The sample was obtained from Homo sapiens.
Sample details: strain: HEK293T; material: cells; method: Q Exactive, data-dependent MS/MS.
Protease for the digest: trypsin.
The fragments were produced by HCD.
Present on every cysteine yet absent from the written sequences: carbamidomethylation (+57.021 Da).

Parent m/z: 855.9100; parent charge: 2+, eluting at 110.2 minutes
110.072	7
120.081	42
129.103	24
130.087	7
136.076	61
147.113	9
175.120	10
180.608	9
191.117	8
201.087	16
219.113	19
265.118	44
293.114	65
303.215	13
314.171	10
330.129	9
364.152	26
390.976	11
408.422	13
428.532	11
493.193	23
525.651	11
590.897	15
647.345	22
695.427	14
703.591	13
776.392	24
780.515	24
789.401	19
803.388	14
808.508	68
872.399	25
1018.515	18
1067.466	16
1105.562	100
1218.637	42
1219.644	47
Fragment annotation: 147.113 y1 +K | 303.215 y2 +R | 647.345 y5 +QSE | 776.392 y6 +E | 1018.515 y8 +EL | 1105.562 y9 +S | 1218.637 y10 +L | 293.114 b2 +YE | 364.152 b3 +A | 493.193 b4 +E | 129.103 y1-H2O | 130.087 y1-NH3 | 265.118 a2 | 201.087 int EA | 314.171 int AEL | 330.129 int EAE | 136.076 immonium Y | 1219.644 y10 M+1
Suggested sequence: YEAELSELEQSERK (0.90)
Mods: none
Chemical formula: C72H115N19O29
Theoretical neutral mass: 1709.8108 Da
Precursor mass error: -3.1 ppm
Cleavages seen: 9 of 13
Source protein: Centrosomal protein of 131 kDa (CEP131, Q9UPN4)
Residues: 933-946
Species: Homo sapiens
Residues whose order the peaks leave open: Y1-E2, E7-L8, Q10-E12